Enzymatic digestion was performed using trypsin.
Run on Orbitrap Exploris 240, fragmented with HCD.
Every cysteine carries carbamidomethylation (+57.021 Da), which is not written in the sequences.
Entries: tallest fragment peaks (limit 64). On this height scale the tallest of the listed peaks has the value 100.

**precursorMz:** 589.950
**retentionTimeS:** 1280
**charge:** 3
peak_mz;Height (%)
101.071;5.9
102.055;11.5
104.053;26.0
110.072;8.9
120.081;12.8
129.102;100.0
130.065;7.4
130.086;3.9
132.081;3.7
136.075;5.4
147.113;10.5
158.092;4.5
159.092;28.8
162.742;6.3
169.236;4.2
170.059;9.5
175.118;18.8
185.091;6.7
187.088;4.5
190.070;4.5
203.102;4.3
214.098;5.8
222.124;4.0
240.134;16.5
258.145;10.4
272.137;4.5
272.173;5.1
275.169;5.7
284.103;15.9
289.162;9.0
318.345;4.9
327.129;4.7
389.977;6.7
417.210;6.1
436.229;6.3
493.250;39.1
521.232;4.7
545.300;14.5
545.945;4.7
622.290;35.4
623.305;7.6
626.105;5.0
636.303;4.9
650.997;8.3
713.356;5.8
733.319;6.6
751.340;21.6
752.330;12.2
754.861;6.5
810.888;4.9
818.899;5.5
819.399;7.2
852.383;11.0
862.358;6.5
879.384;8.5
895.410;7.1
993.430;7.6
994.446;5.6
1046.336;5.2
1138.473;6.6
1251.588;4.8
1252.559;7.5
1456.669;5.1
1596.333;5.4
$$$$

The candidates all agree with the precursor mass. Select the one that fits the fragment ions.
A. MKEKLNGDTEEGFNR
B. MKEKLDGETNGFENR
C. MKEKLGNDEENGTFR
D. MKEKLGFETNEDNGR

A.

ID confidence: 99%
Matched peaks: 175.118 -> y1 +R; 289.162 -> y2 +N; 436.229 -> y3 +F; 493.250 -> y4 +G; 622.290 -> y5 +E; 751.340 -> y6 +E; 852.383 -> y7 +T; 1138.473 -> y10 +NGD; 754.861 -> y13^2 +EKL; 818.899 -> y14^2 +K; 158.092 -> y1-17; 272.137 -> y2-17; 733.319 -> y6-18; 102.055 -> immonium E; 104.053 -> immonium M; 120.081 -> immonium F; 819.399 -> y14^2 iso1